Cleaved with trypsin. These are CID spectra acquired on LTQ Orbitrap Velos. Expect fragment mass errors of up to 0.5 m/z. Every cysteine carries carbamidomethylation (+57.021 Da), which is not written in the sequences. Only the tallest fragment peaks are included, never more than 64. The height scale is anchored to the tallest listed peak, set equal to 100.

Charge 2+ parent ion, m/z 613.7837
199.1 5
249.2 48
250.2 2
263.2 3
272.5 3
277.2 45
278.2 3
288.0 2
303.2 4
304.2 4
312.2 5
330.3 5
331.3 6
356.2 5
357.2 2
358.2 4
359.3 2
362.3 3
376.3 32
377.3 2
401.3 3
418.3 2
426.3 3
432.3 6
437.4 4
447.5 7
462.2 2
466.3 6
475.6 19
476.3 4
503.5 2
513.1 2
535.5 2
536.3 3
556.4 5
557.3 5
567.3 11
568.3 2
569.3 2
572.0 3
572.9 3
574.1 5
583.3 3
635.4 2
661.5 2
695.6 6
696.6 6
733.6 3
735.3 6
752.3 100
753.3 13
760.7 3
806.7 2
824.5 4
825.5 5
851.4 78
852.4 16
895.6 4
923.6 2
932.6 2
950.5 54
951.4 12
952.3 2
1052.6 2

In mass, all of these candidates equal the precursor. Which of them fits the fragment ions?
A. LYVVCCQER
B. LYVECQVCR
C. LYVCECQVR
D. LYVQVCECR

A: LYVVCCQER.

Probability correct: 0.99
Interpreted peaks: 304.2 y2, 432.3 y3, 752.3 y5, 851.4 y6, 426.3 y6^2+, 950.5 y7, 277.2 b2, 376.3 b3, 635.4 b5, 1052.6 b8, 735.3 y5-NH3, 358.2 b3-H2O, 249.2 a2, 475.6 y7^2+ or b4, 377.3 b3 M+1, 753.3 y5 M+1, 852.4 y6 M+1, 951.4 y7 M+1